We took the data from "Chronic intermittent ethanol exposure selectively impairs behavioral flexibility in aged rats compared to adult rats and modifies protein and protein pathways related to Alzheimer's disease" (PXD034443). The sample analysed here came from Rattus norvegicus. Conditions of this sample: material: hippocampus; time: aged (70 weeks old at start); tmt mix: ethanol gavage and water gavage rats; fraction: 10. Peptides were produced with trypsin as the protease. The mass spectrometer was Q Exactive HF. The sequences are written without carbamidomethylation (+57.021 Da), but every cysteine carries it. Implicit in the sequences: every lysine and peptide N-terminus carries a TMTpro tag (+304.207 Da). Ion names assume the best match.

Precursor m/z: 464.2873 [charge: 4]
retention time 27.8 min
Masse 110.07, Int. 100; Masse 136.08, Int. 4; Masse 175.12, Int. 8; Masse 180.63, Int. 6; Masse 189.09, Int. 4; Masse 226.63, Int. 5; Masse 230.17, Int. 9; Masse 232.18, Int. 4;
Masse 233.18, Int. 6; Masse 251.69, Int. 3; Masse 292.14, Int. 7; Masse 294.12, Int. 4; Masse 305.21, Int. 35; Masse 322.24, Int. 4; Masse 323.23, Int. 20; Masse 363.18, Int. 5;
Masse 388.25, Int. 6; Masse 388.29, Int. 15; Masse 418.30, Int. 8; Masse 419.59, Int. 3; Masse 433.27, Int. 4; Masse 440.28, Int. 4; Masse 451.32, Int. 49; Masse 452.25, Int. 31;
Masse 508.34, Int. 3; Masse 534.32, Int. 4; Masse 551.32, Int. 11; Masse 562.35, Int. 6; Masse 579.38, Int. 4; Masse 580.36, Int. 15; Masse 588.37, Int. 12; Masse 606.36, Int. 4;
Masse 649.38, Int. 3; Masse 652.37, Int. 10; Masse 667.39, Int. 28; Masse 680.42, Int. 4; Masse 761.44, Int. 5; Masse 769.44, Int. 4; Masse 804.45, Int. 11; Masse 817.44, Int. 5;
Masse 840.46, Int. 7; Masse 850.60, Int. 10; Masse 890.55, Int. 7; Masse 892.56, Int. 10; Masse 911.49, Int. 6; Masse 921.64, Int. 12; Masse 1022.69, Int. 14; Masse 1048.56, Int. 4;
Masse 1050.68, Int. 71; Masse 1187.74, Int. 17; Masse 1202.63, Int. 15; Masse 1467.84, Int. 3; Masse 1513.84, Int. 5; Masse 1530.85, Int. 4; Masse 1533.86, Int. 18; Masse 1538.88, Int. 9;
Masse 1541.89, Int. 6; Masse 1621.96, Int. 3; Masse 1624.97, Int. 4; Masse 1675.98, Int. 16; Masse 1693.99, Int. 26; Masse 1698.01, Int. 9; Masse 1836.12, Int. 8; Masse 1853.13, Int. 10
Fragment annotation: [(451.32, "y1 +K"), (580.36, "y2 +E"), (667.39, "y3 +S"), (804.45, "y4 +H"), (418.30, "b1 +I"), (850.60, "b2 +K"), (921.64, "b3 +A"), (1050.68, "b4 +E"), (1187.74, "b5 +H"), (562.35, "y2-H2O"), (649.38, "y3-H2O"), (1022.69, "a4"), (110.07, "imm H"), (305.21, "cleaved tag")]
ID: IKAEHSEK
Posterior probability: 0.99
Alternatives: nothing close
Formula: C64[13C]21H143N15[15N]6O23; Monoisotopic mass: 1853.1192 Da; Precursor mass error: +0.5 ppm; Explained intensity: 49%; Bonds covered: 7 of 7; From protein: Calpastatin (Cast, P27321); Location: 604-611; Taxon: Rattus norvegicus; Observed mass: 1853.120 Da